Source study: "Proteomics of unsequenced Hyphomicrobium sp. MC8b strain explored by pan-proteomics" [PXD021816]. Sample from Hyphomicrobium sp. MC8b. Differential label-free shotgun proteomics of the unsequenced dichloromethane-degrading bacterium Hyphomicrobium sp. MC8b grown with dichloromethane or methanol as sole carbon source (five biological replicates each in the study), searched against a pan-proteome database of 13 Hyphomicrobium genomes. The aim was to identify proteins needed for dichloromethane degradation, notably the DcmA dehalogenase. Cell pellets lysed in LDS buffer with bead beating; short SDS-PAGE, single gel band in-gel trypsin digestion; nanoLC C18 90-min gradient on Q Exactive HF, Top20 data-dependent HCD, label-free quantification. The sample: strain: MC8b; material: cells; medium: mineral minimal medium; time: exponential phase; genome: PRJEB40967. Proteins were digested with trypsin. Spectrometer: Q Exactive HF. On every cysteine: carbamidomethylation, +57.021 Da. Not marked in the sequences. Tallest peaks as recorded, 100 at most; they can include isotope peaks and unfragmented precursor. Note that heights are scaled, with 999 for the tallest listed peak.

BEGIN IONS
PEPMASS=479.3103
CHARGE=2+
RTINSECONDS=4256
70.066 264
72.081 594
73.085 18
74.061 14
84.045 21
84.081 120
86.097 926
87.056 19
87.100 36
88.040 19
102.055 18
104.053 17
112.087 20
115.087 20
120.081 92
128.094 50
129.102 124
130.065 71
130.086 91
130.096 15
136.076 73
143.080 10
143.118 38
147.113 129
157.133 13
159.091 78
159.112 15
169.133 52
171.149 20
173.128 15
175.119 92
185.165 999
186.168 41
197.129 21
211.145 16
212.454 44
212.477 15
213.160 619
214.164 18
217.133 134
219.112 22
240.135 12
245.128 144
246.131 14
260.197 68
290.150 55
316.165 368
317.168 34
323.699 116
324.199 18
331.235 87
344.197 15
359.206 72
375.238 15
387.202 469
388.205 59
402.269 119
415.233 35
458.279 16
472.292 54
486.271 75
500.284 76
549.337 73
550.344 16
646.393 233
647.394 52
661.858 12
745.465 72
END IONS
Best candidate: LVVPFAAIK 0.99
Mods: none
Calculated monoisotopic mass: 956.6059 Da
Mass error: +0.2 ppm
Share of listed intensity explained: 87%
Cleavages seen: 7 of 8
Observed mass: 956.606 Da
Residues whose order the peaks leave open: L1-V2
Identified fragments:
- 70.07: Imm-P
- 72.08: Imm-V
- 73.09: Imm-V isotope
- 84.08: Imm-K-NH3
- 86.10: Imm-L/I
- 87.10: Imm-L/I isotope
- 115.09: internal-AA-CO
- 120.08: Imm-F
- 129.10: y1-H2O
- 130.09: y1-NH3
- 143.08: internal-AA
- 147.11: y1
- 169.13: internal-VP-CO
- 185.17: a2
- 186.17: a2 isotope
- 197.13: internal-VP
- 213.16: b2
- 214.16: b2 isotope
- 217.13: internal-PF-CO
- 219.11: internal-FA
- 245.13: internal-PF
- 246.13: internal-PF isotope
- 260.20: y2
- 290.15: internal-FAA
- 316.17: internal-PFA
- 317.17: internal-PFA isotope
- 323.70: y6^2
- 324.20: y6^2 isotope
- 331.24: y3
- 344.20: internal-VPF
- 387.20: internal-PFAA
- 388.21: internal-PFAA isotope
- 402.27: y4
- 415.23: internal-VPFA
- 500.28: internal-PFAAI
- 549.34: y5
- 550.34: y5 isotope
- 646.39: y6
- 647.39: y6 isotope
- 745.47: y7